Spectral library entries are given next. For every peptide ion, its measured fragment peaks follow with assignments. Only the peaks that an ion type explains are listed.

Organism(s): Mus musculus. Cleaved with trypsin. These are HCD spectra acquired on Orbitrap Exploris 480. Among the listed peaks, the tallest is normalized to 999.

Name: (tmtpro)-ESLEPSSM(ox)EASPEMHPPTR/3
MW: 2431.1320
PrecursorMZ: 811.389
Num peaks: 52
157.098 32 int. PS-CO
167.082 30 int. PS-H2O
175.120 142 y1
185.093 55 int. PS
199.109 30 int. PT
201.088 22 int. EA
227.104 76 int. EP
235.076 40 int. SM(ox)
254.115 80 int. PSS-H2O
272.126 31 int. PSS
277.087 39 int. M(ox)E
304.171 24 y5(2+)
314.136 22 int. EPS
356.195 22 y3-NH3
358.145 37 int. PEM
364.120 45 int. SM(ox)E
373.221 93 y3
406.265 22 a1
419.162 25 int. PSSM(ox)
434.260 143 b1
453.248 103 y4-NH3
470.275 625 y4
482.739 48 y8(2+)
495.204 31 int. PEMH
521.293 148 b2
548.206 77 int. PSSM(ox)E
606.383 44 a3
607.334 115 y5
616.365 39 b3-H2O
619.242 28 int. PSSM(ox)EA
634.378 221 b3
735.427 78 a4
738.378 79 y6
763.421 999 b4
860.478 27 b5
919.512 24 a6
929.496 28 b6-H2O
947.448 23 y8-NH3
947.508 71 b6
964.473 353 y8
1016.530 63 b7-H2O
1034.543 47 b7
1051.506 228 y9
1122.544 132 y10
1233.575 26 y11-H2O
1251.583 66 y11
1252.588 90 y11 M+1
1310.623 21 b9
1404.685 24 b11-CH4SO
1405.694 27 b11-CH4SO M+1
1605.744 24 y15-CH4SO
1606.749 34 y15-CH4SO M+1
Confidence in the match: 99%

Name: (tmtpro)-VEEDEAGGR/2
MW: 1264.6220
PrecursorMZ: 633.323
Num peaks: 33
157.109 42 y1-H2O
158.093 271 y1-NH3
175.120 349 y1
215.115 87 y2-NH3
232.142 51 y2
272.137 156 y3-NH3
289.164 81 y3
305.216 69 tag ion
343.175 74 y4-NH3
356.112 40 int. EED-H2O
360.201 511 y4
374.122 34 int. EED
376.290 86 a1
404.286 242 b1
445.160 36 int. EDEA
471.234 90 y5-H2O
472.219 36 y5-NH3
489.245 999 y5
503.166 29 int. EEDE
533.329 161 b2
586.261 21 y6-H2O
587.246 48 y6-NH3
604.273 269 y6
624.320 36 precursor-H2O(2+)
662.372 124 b3
733.316 206 y7
777.400 389 b4
845.332 23 y8-NH3
862.360 189 y8
878.449 62 a5
906.445 252 b5
977.482 46 b6
1034.505 46 b7
Confidence in the match: 99%